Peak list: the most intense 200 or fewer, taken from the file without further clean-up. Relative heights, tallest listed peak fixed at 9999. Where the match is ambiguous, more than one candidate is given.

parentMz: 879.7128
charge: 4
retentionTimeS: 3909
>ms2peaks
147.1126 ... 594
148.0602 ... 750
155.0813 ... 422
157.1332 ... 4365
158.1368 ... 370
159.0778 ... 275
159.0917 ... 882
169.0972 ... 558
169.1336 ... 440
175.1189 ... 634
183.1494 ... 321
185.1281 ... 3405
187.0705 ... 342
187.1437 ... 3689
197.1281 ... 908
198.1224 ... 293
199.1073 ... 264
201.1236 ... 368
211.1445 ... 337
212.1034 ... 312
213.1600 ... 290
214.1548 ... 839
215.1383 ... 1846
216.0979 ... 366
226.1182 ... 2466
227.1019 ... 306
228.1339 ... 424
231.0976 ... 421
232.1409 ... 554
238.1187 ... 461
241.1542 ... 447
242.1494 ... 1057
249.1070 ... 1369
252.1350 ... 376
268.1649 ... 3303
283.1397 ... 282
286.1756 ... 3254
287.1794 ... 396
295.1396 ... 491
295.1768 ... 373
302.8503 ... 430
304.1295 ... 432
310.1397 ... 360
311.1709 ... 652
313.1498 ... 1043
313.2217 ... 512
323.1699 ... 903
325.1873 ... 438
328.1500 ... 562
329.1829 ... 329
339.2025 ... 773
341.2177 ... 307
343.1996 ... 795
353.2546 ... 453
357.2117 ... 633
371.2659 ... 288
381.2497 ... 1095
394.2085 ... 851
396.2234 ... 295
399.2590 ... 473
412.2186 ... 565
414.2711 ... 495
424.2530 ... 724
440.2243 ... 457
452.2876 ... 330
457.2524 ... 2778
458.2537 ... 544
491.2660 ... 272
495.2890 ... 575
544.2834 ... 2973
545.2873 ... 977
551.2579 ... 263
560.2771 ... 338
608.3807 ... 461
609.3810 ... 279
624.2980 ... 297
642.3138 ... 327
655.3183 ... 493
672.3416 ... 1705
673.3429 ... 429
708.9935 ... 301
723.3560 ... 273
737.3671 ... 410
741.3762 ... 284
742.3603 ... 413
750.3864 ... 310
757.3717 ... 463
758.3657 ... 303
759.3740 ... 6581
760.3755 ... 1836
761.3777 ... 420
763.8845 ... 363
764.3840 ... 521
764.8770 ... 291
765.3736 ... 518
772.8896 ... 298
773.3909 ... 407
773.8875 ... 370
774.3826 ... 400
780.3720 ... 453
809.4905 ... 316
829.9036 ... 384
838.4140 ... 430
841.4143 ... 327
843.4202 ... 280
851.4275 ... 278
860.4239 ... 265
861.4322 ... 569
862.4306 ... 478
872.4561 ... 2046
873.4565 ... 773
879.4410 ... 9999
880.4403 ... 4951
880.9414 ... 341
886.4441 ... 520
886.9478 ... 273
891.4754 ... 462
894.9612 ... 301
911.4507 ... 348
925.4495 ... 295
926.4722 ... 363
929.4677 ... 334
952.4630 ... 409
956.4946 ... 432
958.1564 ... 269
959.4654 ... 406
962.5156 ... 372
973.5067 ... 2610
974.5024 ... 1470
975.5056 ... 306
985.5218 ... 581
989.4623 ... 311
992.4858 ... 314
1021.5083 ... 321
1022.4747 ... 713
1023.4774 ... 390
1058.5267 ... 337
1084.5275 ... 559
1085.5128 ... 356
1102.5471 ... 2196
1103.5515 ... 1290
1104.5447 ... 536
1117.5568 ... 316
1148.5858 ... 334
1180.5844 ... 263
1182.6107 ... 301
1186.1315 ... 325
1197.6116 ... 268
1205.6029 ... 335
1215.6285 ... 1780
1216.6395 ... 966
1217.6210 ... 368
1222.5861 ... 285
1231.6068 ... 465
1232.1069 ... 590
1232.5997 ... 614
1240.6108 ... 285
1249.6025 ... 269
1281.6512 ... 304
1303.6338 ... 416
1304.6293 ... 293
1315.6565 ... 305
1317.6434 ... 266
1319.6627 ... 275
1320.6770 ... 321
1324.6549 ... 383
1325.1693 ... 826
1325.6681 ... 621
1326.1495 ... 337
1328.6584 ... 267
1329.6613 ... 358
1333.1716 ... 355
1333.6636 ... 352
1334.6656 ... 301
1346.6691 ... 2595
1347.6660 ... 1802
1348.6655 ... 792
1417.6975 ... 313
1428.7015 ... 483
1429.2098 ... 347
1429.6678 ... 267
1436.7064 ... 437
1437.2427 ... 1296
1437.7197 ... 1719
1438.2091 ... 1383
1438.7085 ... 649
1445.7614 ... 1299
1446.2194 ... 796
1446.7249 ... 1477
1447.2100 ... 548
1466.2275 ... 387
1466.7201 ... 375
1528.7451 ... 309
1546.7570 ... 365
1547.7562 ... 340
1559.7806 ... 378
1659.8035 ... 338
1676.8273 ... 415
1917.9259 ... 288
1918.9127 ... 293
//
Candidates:
#1 AITIAGVPQSVTECVKQICLVM(+15.99)LETLSQSPQGR, highly likely
#2 AITIAGVP(+15.99)QSVTECVKQICLVMLETLSQSPQGR, less likely
Same sequence; the site is what is uncertain.
Modified residues: oxidation on M22; Formula: C150H259N41O49S3; Calculated monoisotopic mass: 3514.8197 Da; Share of listed intensity explained: 49%; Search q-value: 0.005; Organism: Homo sapiens; Neutral mass: 3514.822 Da; Order not shown by the fragments: A1-I2, A5-Q9, S10-E13, C14-M22, P30-Q31
Ions assigned, taking the likeliest candidate: y7 = 759.3740 | a2 = 157.1332 | IT-CO internal = 187.1437 | b2 = 185.1281 | b3-H2O = 268.1649 | b3 = 286.1756 | y5 = 544.2834 | y4 = 457.2524 | y9 = 973.5067 | PQ internal = 226.1182 | y10 = 1102.5471 | y8 = 872.4561 | IT internal = 215.1383 | y7 13C = 760.3755 | y11 = 1215.6285 | y6 = 672.3416 | y9 13C = 974.5024 | y10 13C = 1103.5515 | b4-H2O = 381.2497 | QI internal = 242.1494 | PQS internal = 313.1498 | y5 13C = 545.2873 | y11 13C = 1216.6395 | VP internal = 197.1281 | QI-CO internal = 214.1548 | TIAG internal = 343.1996 | y8 13C = 873.4565 | LSQ-H2O internal = 311.1709 | y1 = 175.1189 | y22-NH3^2 13C2 = 1232.5997 | y22-NH3^2 13C = 1232.1069 | VPQS internal = 412.2186 | y10-H2O = 1084.5275 | y2 = 232.1409 | y4 13C = 458.2537 | y6-NH3 = 655.3183 | PQS-H2O internal = 295.1396 | b4 = 399.2590 | y22-NH3^2 = 1231.6068 | b7-H2O = 608.3807 | y4-NH3 = 440.2243 | VP-CO internal = 169.1336 | VPQ internal = 325.1873 | y6 13C = 673.3429 | AGV internal = 228.1339 | TE internal = 231.0976 | y7 13C2 = 761.3777 | b3 13C = 287.1794 | y24-NH3^2 = 1324.6549 | a2 13C = 158.1368 | VT internal = 201.1236 | QS internal = 216.0979 | y10-NH3 = 1085.5128 | y24^2 = 1333.1716 | y24^2 13C = 1333.6636 | y15-H2O = 1659.8035 | b5-H2O = 452.2876 | LSQ internal = 329.1829 | y20^3 = 750.3864 | IAGV internal = 341.2177 | y9 13C2 = 975.5056 | PQ-CO internal = 198.1224 | LV internal = 213.1600 | a4 = 371.2659 | PQG internal = 283.1397 | b7-H2O 13C = 609.3810 | y11-H2O = 1197.6116 | y21-H2O^2 = 1180.5844

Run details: Origin (species): Homo sapiens. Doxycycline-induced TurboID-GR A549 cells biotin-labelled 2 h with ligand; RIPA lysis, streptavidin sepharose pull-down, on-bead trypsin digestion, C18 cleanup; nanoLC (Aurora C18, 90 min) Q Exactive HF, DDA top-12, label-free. Experimental condition: strain: A549; material: cells; extract: streptavidin pull-down of biotinylated proteins. The protease used was trypsin. Acquisition: HCD on Q Exactive HF.